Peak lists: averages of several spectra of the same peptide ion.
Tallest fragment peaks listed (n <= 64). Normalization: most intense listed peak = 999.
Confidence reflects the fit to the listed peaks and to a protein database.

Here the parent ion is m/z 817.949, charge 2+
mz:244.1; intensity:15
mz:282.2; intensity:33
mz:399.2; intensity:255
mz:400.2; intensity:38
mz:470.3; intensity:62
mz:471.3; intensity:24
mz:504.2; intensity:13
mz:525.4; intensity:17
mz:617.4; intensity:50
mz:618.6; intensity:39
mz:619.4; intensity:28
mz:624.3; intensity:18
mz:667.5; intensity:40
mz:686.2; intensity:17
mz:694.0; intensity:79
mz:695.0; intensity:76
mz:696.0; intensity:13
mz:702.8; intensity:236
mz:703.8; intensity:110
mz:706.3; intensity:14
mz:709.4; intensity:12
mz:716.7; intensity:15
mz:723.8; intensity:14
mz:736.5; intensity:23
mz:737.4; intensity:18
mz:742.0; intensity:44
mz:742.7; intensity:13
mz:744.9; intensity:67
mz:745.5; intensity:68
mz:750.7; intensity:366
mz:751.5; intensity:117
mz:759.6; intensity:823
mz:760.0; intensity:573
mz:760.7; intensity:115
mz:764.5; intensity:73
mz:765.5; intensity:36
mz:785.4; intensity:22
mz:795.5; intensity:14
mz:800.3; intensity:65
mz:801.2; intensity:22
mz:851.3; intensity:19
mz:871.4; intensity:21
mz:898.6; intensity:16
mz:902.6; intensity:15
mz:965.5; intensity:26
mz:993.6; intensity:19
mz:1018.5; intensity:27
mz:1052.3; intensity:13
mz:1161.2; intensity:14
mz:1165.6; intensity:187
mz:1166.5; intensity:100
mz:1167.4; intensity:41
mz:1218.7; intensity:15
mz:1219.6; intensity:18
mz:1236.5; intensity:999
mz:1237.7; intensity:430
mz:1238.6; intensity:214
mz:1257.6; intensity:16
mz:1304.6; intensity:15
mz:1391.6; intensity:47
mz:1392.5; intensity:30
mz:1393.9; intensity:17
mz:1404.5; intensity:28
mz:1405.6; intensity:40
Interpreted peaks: y4 = 399.2; y5 = 470.3; y9 = 871.4; y10 = 1018.5; y13 = 1391.6; b5 = 617.4; b6 = 764.5; b8 = 965.5; b10 = 1165.6; b11 = 1236.5; b12^2 = 667.5; b13^2 = 702.8; b14^2 = 759.6; b14-H2O^2 = 750.7; a6 = 736.5; y4 iso1 = 400.2; y5 iso1 = 471.3; b6 iso1 = 765.5; b10 iso1 = 1166.5; b11 iso1 = 1237.7; y13 iso1 = 1392.5
Candidates:
#1 SRPYLFSNSLAPAIV, 0.99
Mods: none
Elemental formula: C76H119N19O21
Organism: Escherichia coli
Residues the ladder does not order: S1-R2, P3-L5, S7-N8, S9-L10

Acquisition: Sample: Escherichia coli. The technique used to fragment the peptides was CID. Low-resolution MS/MS; allow 0.5 m/z on fragment masses.